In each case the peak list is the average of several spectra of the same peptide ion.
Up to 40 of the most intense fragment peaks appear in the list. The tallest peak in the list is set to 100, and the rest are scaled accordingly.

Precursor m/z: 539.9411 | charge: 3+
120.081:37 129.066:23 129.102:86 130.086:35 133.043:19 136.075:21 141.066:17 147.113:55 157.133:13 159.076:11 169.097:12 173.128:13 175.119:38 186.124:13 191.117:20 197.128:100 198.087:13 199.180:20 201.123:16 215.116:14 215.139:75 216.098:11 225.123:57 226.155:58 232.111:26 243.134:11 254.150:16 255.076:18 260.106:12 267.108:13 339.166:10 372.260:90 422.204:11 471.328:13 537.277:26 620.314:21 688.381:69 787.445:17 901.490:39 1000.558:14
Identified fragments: 147.113: y1, 372.260: y3, 471.328: y4, 688.381: y6, 787.445: y7, 901.490: y8, 1000.558: y9, 243.134: b2, 129.102: y1-H2O, 130.086: y1-NH3, 225.123: b2-H2O, 339.166: b4-H2O, 215.139: a2, 141.066: GT-H2O internal, 159.076: GT internal, 197.128: VP internal, 198.087: GGT-H2O internal, 216.098: GGT internal, 226.155: PK internal, 232.111: C[Carbamidomethyl]V-CO internal, 260.106: C[Carbamidomethyl]V internal, 133.043: imm. C(cam)
Proposed peptide: ELGGTC[Carbamidomethyl]VNVGC[Carbamidomethyl]VPKK, probability 0.99
Modifications: carbamidomethylation on C6 and carbamidomethylation on C11; Calculated mass: 1616.8014 Da; Bonds covered: 8 of 14; Protein match: Glutathione reductase (gor, P06715); Location: 37-51; Residues whose order the peaks leave open: E1-L2, G3-C6, G10-C11, P13-K14

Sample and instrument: The analysed material came from Escherichia coli. Fragmented by HCD.